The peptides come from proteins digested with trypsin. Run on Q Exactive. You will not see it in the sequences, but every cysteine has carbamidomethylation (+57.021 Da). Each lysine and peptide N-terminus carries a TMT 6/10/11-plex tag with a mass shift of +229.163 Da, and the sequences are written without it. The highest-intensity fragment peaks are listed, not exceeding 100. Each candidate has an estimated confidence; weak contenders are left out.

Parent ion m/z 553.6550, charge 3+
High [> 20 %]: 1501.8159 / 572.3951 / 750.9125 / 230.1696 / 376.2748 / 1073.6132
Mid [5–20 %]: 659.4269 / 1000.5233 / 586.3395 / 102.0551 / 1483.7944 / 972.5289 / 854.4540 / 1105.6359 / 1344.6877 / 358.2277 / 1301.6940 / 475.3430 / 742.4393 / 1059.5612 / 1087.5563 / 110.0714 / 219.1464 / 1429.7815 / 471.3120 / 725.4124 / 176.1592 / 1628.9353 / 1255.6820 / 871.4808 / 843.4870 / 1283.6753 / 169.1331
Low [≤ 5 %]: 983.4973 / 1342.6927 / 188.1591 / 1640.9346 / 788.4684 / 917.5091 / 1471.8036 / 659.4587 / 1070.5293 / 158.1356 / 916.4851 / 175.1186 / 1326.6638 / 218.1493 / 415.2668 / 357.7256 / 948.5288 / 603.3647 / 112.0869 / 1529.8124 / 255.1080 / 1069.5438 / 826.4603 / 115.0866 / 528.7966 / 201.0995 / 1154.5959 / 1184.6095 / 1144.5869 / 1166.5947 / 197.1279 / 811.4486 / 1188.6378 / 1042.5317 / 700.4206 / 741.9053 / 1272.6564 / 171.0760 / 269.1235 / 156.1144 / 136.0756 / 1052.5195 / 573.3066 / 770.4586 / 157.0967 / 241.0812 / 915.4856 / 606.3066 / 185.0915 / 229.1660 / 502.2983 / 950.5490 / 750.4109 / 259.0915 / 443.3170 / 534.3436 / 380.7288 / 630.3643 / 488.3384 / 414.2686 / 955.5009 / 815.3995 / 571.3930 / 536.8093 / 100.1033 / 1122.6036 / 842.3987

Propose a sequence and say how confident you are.
- QLDREESPVK, 99%

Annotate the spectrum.
- imm. E, 102.06
- imm. R-NH3, 112.09
- intact tag, 230.17
- b1, 358.23
- y1, 376.27
- a2, 443.32
- b2, 471.31
- y2, 475.34
- y7-NH3++, 528.80
- y3, 572.40
- b3, 586.34
- y4, 659.43
- b4-NH3, 725.41
- b4, 742.44
- y5-H2O, 770.46
- y5, 788.47
- a5, 843.49
- b5-NH3, 854.45
- b5, 871.48
- y6, 917.51
- a6, 972.53
- b6-NH3, 983.50
- b6, 1000.52
- a7, 1059.56
- b7-H2O, 1069.54
- b7-NH3, 1070.53
- y7, 1073.61
- b7, 1087.56
- b8-H2O, 1166.59
- b8, 1184.61
- y8, 1188.64
- a9, 1255.68
- b9, 1283.68

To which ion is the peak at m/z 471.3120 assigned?
It is b2 at m/z 471.3120: the first 2 residues (QL), charge 1+.

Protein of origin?
Cadherin 1 (A0A4Y6A8A5), residues 2846 to 2855; number of other genes with the same peptide: 1.

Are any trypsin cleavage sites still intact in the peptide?
1 skipped, after R4.